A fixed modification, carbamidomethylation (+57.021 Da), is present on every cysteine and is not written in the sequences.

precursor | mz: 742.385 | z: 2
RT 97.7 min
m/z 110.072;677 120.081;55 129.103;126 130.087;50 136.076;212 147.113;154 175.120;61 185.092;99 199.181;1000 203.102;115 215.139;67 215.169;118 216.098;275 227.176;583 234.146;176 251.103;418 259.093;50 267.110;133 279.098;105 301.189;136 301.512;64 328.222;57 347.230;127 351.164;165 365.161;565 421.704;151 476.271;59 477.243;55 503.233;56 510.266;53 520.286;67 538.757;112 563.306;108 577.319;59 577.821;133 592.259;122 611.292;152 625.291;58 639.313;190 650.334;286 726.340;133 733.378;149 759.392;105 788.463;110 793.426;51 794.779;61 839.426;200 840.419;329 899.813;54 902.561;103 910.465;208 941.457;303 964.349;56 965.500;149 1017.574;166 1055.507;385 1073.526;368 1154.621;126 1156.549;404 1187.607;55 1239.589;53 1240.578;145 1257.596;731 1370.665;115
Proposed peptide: ILTTNTW[Trp->Kynurenin]SSELSK (65%) or IITTNTW[Trp->Kynurenin]SSELSK (25%)
Neutral mass: 1482.755 Da
Peak identities for the first candidate:
y1-H2O: 129.103
y1-NH3: 130.087
y1: 147.113
internal TT-H2O: 185.092
a2: 199.181
internal TT: 203.102
internal LT: 215.139
internal TN: 216.098
b2: 227.176
y2: 234.146
b3: 328.222
y3: 347.230
y4: 476.271
y5: 563.306
y6: 650.334
precursor-H2O^2: 733.378
y7: 840.419
y8: 941.457
y9: 1055.507
y10: 1156.549
y11-H2O: 1239.589
y11-NH3: 1240.578
y11: 1257.596
y12: 1370.665

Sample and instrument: Sample details: organism: Gallus gallus; fraction: high-pH fraction 7. The digesting enzyme was trypsin. These are HCD spectra acquired on Q Exactive.